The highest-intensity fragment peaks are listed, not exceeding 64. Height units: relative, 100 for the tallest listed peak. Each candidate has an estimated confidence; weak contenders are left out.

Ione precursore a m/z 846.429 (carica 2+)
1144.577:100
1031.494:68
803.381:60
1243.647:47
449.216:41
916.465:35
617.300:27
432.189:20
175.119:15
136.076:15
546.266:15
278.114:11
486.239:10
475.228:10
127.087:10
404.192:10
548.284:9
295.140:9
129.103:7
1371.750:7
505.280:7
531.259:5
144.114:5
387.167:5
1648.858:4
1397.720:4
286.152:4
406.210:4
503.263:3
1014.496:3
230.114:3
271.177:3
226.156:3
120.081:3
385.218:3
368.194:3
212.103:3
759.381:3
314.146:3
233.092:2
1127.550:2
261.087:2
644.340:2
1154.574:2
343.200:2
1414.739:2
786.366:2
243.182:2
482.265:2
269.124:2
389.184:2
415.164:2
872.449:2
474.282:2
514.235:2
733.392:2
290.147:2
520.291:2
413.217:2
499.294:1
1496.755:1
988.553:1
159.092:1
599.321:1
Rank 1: YNK[+43.0058]VIDIWAAANDR (confidence 0.90)
Calculated mass: 1690.8427 Da
Share of listed intensity explained: 84%
Bonds covered: 12 of 13
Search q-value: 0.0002
Protein match: DNA-directed RNA polymerase subunit beta' (rpoC, A0A7H8UAG5)
Location: 679-692
Taxon: Enterobacter cloacae
Precursor neutral mass: 1690.843 Da
Peak identities:
y10: 1144.58
y9: 1031.49
y7: 803.38
y11: 1243.65
b3: 449.22
y8: 916.47
y6: 617.30
b3-NH3: 432.19
y1: 175.12
imm. Y: 136.08
y5: 546.27
b2: 278.11
internal-DIWA: 486.24
y4: 475.23
y3: 404.19
b4: 548.28
b4-NH3: 531.26
y3-NH3: 387.17
y12-NH3: 1397.72
internal-NK[+43.0058]: 286.15
internal-K[+43.0058]V: 271.18
internal-NK[+43.0058]V: 385.22
b13++: 759.38
y10-NH3: 1127.55
b2-NH3: 261.09
b5-NH3: 644.34
y12: 1414.74
internal-K[+43.0058]V-CO: 243.18
b7-NH3: 872.45
y2: 290.15
a4: 520.29
imm. W: 159.09

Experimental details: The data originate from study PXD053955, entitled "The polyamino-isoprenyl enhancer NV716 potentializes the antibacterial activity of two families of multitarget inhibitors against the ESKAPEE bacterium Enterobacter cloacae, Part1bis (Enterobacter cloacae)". organism=Enterobacter cloacae. Sample details: strain: ATCC 23355; material: cell lysate; extract: streptavidin enrichment of click-labelled proteins. Proteolytic enzyme: trypsin. These spectra were measured on Q Exactive Plus. Fragment m/z values are singly charged equivalents where a charge could be assigned, and as recorded otherwise.